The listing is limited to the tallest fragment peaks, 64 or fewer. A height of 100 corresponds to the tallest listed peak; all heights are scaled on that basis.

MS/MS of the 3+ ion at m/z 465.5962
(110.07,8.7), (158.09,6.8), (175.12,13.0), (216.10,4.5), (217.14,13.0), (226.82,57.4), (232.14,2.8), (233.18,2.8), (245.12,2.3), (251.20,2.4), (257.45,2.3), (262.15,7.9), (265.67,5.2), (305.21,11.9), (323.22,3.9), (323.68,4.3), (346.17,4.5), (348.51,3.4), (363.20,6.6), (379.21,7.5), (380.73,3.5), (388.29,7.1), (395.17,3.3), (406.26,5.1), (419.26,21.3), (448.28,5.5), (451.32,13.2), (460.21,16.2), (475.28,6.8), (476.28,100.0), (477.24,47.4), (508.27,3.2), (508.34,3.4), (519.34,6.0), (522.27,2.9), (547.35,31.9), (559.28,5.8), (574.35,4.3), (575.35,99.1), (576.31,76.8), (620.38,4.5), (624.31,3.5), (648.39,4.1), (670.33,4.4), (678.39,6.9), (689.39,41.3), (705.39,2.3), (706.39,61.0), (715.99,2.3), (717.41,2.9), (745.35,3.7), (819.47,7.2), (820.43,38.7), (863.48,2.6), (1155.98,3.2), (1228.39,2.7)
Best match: (tmtpro)-NGVMIVNTSR
Estimated confidence: 0.99
Other candidates: none
Modifications: a TMTpro tag on the N-terminus; Elemental formula: C52[13C]7H104N16[15N]2O18S; Theoretical neutral mass: 1393.7672 Da; Precursor error: -0.3 ppm; Matched intensity: 75%; Bonds covered: 9 of 9; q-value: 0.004; Measured neutral mass: 1393.767 Da; Residues whose order the peaks leave open: none
Fragment assignments: 158.09 -> y1-NH3; 175.12 -> y1; 216.10 -> internal NT; 245.12 -> y2-NH3; 262.15 -> y2; 305.21 -> intact tag; 346.17 -> y3-NH3; 363.20 -> y3; 419.26 -> b1; 448.28 -> a2; 460.21 -> y4-NH3; 476.28 -> b2; 477.24 -> y4; 547.35 -> a3; 559.28 -> y5-NH3; 575.35 -> b3; 576.31 -> y5; 678.39 -> a4; 689.39 -> y6; 706.39 -> b4; 819.47 -> b5; 820.43 -> y7

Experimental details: For digestion, trypsin was used. Spectrometer: Orbitrap Fusion Lumos.